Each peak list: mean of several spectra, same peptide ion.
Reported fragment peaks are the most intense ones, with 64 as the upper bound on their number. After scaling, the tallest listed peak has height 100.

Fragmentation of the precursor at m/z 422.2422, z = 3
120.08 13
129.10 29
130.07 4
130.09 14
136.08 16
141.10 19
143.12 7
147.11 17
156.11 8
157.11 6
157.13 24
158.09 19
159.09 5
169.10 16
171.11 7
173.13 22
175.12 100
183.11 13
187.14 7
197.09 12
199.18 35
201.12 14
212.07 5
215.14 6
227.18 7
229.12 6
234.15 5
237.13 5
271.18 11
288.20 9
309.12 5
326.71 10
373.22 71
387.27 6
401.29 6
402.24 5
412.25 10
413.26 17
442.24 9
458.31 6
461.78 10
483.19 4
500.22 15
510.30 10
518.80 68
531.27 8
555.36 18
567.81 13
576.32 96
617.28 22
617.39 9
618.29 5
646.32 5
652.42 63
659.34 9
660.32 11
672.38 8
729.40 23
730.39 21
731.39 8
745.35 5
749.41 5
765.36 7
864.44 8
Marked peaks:
y1+ +R 175.12
y2+ +L 288.20
y3+ +V 387.27
y4+ +A 458.31
y5+ +P 555.36
y6+ +P 652.42
y6++ 326.71
y8++ +NR 461.78
y9++ +N 518.80
y10++ +D 576.32
b2+ +ID 229.12
y1-H2O+ 157.11
y1-NH3+ 158.09
y2-NH3+ 271.18
y9-NH3++ 510.30
y10-NH3++ 567.81
a2+ 201.12
int. PA-CO 141.10
int. AV-CO 143.12
int. PA 169.10
int. AV 171.11
int. DNNR 500.22
y1-NH3+ M+1 159.09
Peptide: IDNNRPPAVLR (99%)
Modified residues: none
Cleavages seen: 9 of 10
Taxon: Escherichia coli
Order not shown by the fragments: N4-R5

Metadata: Taxon: Escherichia coli. Fragmentation type: HCD.